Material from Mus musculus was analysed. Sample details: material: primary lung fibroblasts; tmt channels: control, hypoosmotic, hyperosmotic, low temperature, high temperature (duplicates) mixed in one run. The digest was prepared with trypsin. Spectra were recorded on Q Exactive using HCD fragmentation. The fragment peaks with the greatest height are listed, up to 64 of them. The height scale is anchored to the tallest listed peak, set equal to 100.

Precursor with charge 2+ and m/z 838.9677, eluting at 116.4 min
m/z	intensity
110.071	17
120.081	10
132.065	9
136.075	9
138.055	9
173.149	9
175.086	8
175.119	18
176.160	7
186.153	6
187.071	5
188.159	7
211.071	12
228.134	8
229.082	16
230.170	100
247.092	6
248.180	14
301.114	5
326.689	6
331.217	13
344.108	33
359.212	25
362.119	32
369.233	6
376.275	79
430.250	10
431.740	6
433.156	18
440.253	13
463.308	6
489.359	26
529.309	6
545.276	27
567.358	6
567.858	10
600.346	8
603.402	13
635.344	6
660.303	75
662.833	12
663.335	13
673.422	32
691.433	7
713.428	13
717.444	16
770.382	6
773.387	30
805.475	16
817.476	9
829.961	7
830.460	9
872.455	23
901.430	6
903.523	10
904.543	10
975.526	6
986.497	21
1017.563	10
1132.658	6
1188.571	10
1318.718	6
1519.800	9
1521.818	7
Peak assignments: y1 376.275, y2 489.359, y3 691.433, y4 805.475, y5 904.543, y7 1132.658, y9 1318.718, b1 359.212, b2 430.250, b3 545.276, b4 660.303, b5 773.387, b6 872.455, b7 986.497, b8 1188.571, y3-H2O 673.422, a1 331.217, precursor-H2O(2+) 829.961, precursor-NH3(2+) 830.460, internal-AD 187.071, cleaved tag 230.170
Assignment: (+229.16)-EADDIVNW(+15.99)LK(+229.16) - 90%
Precursor error: +1.3 ppm
Share of listed intensity explained: 54%
Order not fixed by the main ion series: none